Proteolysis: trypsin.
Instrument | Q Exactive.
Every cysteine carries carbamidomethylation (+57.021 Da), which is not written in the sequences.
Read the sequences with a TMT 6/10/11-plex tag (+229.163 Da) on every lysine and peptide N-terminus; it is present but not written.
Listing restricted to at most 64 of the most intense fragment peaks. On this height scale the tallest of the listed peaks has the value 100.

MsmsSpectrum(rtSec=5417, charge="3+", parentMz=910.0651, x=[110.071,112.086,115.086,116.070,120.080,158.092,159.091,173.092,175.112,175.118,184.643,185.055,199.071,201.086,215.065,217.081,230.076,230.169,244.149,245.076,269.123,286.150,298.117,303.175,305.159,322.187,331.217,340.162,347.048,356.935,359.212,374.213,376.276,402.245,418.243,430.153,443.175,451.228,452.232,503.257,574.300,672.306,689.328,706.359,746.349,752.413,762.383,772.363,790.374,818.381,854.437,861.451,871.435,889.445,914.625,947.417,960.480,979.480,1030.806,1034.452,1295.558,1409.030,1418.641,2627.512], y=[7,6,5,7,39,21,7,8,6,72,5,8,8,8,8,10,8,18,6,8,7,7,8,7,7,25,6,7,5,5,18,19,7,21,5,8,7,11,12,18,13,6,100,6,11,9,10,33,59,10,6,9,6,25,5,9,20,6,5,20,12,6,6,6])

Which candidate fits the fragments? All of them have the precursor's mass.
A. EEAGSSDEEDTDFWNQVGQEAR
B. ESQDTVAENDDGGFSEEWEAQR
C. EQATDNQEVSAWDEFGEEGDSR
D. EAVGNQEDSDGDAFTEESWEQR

B, which is ESQDTVAENDDGGFSEEWEAQR.

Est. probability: 0.99
Fragment assignments: immonium R-17 = 112.086, immonium F = 120.080, y1-17 = 158.092, immonium W = 159.091, internal-AE-28 = 173.092, y1 = 175.118, internal-DT-18 = 199.071, internal-AE = 201.086, internal-DT = 217.081, internal-ND = 230.076, tag ion = 230.169, y2-17 = 286.150, y2 = 303.175, a1 = 331.217, b1 = 359.212, y3 = 374.213, a2 = 418.243, internal-AEND = 430.153, y4 = 503.257, b3 = 574.300, b4-17 = 672.306, b4 = 689.328, a5 = 762.383, b5-18 = 772.363, b5 = 790.374, y6 = 818.381, a6 = 861.451, b6-18 = 871.435, b6 = 889.445, y7 = 947.417, b7 = 960.480, y8 = 1034.452, y11 = 1295.558